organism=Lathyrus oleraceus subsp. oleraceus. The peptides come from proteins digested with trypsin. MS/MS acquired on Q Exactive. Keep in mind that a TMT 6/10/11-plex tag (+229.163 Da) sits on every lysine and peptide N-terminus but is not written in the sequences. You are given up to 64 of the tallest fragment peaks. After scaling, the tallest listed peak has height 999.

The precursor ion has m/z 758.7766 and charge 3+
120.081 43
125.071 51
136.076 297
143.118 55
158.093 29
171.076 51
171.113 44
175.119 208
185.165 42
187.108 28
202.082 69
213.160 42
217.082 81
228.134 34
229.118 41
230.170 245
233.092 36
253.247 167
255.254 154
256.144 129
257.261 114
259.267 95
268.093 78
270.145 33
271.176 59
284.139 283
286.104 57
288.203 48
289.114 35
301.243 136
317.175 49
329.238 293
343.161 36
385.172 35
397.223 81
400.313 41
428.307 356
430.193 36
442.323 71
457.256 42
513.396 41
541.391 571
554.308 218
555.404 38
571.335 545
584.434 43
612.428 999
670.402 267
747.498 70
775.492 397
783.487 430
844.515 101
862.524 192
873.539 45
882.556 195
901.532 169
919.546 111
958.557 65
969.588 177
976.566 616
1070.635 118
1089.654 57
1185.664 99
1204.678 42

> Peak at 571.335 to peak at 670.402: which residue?
The observed gap, 99.067, agrees with the residue mass of valine (V), 99.068.

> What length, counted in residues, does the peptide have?
19 amino acid residues.

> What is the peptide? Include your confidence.
VVLAYSGGLDTSVIVPWLR, 99%

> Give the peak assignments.
136.08 [Imm-Y] | 143.12 [int(GL-CO)] | 158.09 [y1-NH3] | 171.11 [int(GL)] | 175.12 [y1] | 185.17 [int(VL-CO)] | 187.11 [int(SV)] | 202.08 [int(SGG)] | 213.16 [int(VL)] | 217.08 [int(DT)] | 228.13 [int(GGL)] | 229.12 [int(LD)] | 230.17 [tag ion] | 256.14 [int(PW-CO)] | 271.18 [y2-NH3] | 284.14 [int(PW)] | 288.20 [y2] | 301.24 [a1] | 329.24 [b1] | 343.16 [int(GGLD)] | 397.22 [int(PWL)] | 400.31 [a2] | 428.31 [b2] | 457.26 [y3-NH3] | 513.40 [a3] | 541.39 [b3] | 554.31 [y4-NH3] | 571.34 [y4] | 584.43 [a4] | 612.43 [b4] | 670.40 [y5] | 747.50 [a5] | 775.49 [b5] | 783.49 [y6] | 844.52 [b6-H2O] | 862.52 [b6] | 882.56 [y7] | 901.53 [b7-H2O] | 919.55 [b7] | 958.56 [b8-H2O] | 969.59 [y8] | 976.57 [b8] | 1070.64 [y9] | 1089.65 [b9] | 1185.66 [y10] | 1204.68 [b10]

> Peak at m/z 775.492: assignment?
That peak, m/z 775.492, is b5: the first 5 residues (VVLAY), charge 1+.

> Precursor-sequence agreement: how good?
The calculated value is m/z 758.7735, and the resulting error is +4.1 ppm.